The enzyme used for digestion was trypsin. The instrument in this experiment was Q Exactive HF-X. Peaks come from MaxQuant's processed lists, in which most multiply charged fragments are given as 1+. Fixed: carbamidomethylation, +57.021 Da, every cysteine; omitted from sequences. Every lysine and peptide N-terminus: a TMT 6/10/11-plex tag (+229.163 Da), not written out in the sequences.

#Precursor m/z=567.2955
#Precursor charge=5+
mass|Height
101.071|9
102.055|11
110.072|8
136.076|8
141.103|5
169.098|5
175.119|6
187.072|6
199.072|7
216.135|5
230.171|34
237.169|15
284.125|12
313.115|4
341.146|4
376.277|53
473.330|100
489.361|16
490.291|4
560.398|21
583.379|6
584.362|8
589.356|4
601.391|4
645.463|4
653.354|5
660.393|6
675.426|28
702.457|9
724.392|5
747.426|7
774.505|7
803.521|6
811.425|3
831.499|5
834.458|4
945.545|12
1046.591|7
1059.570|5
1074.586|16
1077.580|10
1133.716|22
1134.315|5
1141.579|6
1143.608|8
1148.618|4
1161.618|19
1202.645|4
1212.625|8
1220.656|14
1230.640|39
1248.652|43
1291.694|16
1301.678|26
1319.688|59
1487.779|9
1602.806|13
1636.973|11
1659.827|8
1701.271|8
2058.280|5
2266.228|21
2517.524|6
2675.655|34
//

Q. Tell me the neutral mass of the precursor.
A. Neutral mass: 2831.441 Da; formula: (m/z − 1.00728) × 5.

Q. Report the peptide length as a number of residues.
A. Residues: 21.

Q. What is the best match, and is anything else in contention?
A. KDENESSAPADGEGGSELQPK, secure, 99%

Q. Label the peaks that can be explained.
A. imm(Q) at 101.071, imm(E) at 102.055, internal-AP-CO at 141.103, internal-AP at 169.098, internal-AD at 187.072, whole tag at 230.171, y2++ at 237.169, internal-PAD at 284.125, internal-PADG at 341.146, y1 at 376.277, y2 at 473.330, y3-H2O at 583.379, y3-NH3 at 584.362, y3 at 601.391, b2 at 702.457, b3 at 831.499, b4 at 945.545, a5 at 1046.591, b5 at 1074.586, b6-H2O at 1143.608, b6 at 1161.618, a7 at 1220.656, b7 at 1248.652, a8 at 1291.694, b8-H2O at 1301.678, b8 at 1319.688, b10 at 1487.779, b11 at 1602.806, b12 at 1659.827

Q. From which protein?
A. Telomeric repeat-binding factor 2 (TERF2, Q15554), residues 375 to 395.

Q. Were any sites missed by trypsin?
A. After K1; 1 in total.

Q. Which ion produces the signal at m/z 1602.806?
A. It is b11 at m/z 1602.806: the first 11 residues (KDENESSAPAD), charge 1+.